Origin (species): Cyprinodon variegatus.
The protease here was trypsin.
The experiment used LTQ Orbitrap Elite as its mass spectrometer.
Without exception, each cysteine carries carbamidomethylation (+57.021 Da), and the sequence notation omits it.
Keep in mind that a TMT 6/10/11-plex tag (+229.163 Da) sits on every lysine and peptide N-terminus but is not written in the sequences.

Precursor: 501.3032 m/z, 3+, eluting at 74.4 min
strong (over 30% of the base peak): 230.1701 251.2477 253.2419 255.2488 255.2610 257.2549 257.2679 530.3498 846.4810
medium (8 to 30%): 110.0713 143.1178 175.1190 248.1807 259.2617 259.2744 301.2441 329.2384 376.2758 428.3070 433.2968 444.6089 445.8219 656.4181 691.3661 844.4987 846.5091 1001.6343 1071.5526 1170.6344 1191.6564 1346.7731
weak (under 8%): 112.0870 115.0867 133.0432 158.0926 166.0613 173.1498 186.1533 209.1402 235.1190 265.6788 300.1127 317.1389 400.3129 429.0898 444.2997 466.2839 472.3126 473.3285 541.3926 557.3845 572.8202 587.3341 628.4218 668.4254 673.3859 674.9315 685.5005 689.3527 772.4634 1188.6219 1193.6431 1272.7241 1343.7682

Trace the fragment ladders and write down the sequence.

The precursor at m/z 501.3032, charge 3+, has a neutral mass of 1500.888 Da.

y ladder (C-terminus first), start = water + proton (19.018):
y1 376.2758: +357.2580 = K(+229.16)
y2 433.2968: +57.0210 = G
y3 530.3498: +97.0530 = P
y5 846.4810: +316.1312 = perhaps C(+57.02) + R (order unknown)
Spacing between the final y ion and MH+: 655.41 = a gap that this step does not resolve

b series, N-terminal residue first, counted from a proton (1.007):
b1 329.2384: +328.2311 = V with the terminal +229.16
b2 428.3070: +99.0686 = V
b3 541.3926: +113.0856 = L/I
b4 656.4181: +115.0255 = D

These singly charged ions give only part of the sequence: VVLD[gap 316.1312]PGK. Mass does not tell L from I, so L stands for either.

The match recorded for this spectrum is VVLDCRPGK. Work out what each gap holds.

C(cam)R weighs 316.132, for the gap of 316.1312.
Whole peptide: calculated 1500.885 Da, measured 1500.888.

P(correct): 0.99
Interpreted peaks: 112.0870 -> imm R-NH3 | 133.0432 -> imm C(cam) | 230.1701 -> tag ion | 265.6788 -> y3^2 | 301.2441 -> a1 | 329.2384 -> b1 | 376.2758 -> y1 | 400.3129 -> a2 | 428.3070 -> b2 | 433.2968 -> y2 | 530.3498 -> y3 | 541.3926 -> b3 | 587.3341 -> y8^2 | 628.4218 -> a4 | 656.4181 -> b4 | 846.4810 -> y5